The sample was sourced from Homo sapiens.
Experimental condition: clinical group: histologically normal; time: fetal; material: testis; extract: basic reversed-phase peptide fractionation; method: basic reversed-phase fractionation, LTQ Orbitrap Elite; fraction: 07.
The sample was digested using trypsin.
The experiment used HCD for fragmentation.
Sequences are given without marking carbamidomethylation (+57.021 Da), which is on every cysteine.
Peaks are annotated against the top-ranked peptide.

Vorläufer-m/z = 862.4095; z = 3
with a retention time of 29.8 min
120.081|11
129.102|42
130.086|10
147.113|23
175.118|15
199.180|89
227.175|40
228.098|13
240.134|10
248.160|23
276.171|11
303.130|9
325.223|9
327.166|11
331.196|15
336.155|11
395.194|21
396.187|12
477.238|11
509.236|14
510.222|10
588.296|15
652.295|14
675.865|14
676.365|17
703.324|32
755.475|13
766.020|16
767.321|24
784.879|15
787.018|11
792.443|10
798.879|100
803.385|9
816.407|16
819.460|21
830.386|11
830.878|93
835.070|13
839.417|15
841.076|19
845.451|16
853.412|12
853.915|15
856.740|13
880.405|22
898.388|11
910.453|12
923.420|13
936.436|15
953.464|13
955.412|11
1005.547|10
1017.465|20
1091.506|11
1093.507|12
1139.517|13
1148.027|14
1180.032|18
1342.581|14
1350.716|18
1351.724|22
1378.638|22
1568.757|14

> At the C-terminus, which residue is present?
Lysine, i.e. K.

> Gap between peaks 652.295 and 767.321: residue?
Between the peaks lies a gap of 115.026, matching aspartate (D), for which the residue mass is 115.027.

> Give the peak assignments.
147.11 y1
248.16 y2
395.19 y3
510.22 y4
652.30 y6
767.32 y7
880.41 y8
1017.47 y9
509.24 y9²⁺
898.39 y15²⁺
955.41 y16²⁺
1180.03 y20²⁺
787.02 y20³⁺
227.18 b2
1568.76 b13
784.88 b13²⁺
853.41 b14²⁺
129.10 y1-H2O
130.09 y1-NH3
331.20 y3-CH4SO
588.30 y6-CH4SO
703.32 y7-CH4SO
816.41 y8-CH4SO
953.46 y9-CH4SO
477.24 y9-CH4SO²⁺
1148.03 y20-CH4SO²⁺
199.18 a2
841.08 p-CH4SO³⁺
856.74 p-NH3³⁺
120.08 imm(F)
853.92 b14²⁺ isotope

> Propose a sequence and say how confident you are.
IISSFKNKEDQYDHLDAADM[Oxidation]TK
Match probability: 0.99